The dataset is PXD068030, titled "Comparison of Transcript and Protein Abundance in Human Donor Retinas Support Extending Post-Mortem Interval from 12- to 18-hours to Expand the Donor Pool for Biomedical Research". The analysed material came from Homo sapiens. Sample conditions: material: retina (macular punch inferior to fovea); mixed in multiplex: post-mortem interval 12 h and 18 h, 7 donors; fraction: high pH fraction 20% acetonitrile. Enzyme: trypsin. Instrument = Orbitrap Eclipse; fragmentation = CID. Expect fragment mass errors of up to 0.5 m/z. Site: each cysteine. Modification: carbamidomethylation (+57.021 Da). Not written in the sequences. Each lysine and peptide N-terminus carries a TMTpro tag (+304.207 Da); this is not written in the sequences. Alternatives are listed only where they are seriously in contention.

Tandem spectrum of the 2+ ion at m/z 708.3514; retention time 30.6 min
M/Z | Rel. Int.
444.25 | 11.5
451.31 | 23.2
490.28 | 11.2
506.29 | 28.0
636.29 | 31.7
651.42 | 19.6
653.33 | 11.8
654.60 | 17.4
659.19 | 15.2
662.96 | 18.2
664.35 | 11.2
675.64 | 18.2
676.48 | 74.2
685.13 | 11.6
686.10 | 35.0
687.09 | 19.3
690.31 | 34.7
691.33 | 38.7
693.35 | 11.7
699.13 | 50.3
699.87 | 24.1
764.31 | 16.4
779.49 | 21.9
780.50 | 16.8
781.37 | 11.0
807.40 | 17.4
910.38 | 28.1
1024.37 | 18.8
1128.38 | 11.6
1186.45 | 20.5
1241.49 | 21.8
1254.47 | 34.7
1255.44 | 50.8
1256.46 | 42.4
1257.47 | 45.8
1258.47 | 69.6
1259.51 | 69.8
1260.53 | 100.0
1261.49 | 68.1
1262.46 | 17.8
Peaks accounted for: 506.29 is y(4), 653.33 is b(3), 699.13 is precursor-18^2, 764.31 is b(4)-17, 910.38 is b(5), 1024.37 is y(8), 1128.38 is b(7), 1241.49 is b(8)
Proposed sequence: SCTQESMLR (good)
Molecular formula: C50[13C]7H99N15[15N]2O20S2
Bonds covered: 5 of 8
Source protein: Phospholipid-transporting ATPase IB (ATP8A2, Q9NTI2)
Location: 934-942
Species: Homo sapiens
Measured neutral mass: 1414.688 Da
Order not shown by the fragments: C2-T3, Q4-E5, S6-M7